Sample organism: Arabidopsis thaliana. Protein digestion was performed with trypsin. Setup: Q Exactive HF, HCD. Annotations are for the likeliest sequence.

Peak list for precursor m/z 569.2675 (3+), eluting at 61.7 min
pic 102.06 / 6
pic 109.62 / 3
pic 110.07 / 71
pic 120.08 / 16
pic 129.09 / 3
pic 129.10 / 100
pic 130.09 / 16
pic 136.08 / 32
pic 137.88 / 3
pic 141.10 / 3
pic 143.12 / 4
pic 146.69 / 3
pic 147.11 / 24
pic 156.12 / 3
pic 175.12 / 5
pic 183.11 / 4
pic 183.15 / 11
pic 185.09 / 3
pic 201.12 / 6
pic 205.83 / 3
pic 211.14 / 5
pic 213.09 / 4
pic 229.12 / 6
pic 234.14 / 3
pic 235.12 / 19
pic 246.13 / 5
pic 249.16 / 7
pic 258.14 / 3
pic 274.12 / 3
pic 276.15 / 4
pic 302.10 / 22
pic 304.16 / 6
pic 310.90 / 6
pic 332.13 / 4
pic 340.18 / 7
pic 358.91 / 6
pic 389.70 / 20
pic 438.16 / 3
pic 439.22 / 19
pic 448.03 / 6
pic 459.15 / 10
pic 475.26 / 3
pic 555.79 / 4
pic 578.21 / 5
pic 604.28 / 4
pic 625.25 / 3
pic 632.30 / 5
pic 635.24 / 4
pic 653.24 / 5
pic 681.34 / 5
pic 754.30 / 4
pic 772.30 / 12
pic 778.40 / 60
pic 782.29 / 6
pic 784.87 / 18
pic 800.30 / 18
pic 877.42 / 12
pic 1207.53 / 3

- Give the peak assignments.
  147.11 -> y1, 276.15 -> y2, 439.22 -> y3, 681.34 -> y5, 778.40 -> y6, 389.70 -> y6^2, 555.79 -> y9^2, 784.87 -> y13^2, 235.12 -> b2, 653.24 -> b6, 800.30 -> b7, 129.10 -> y1-H2O, 130.09 -> y1-NH3, 258.14 -> y2-H2O, 332.13 -> b3-H2O, 578.21 -> b5-H2O, 782.29 -> b7-H2O, 772.30 -> a7, 183.15 -> internal-PL-CO, 185.09 -> internal-PD-CO, 211.14 -> internal-PL, 213.09 -> internal-PD, 340.18 -> internal-PLE, 459.15 -> internal-PDMD, 102.06 -> E immonium, 110.07 -> H immonium, 120.08 -> F immonium, 136.08 -> Y immonium

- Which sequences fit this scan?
  HPDMDGFKPLEYEK, probability 0.99

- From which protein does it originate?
  Patatin-like protein 4 (PLP4, Q9FIY1), residues 229 to 242; it is shared, with other genes numbering 4.

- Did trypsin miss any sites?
  No missed cleavages.

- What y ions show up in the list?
  y1, y2, y3, y5, y6, y9 and y13.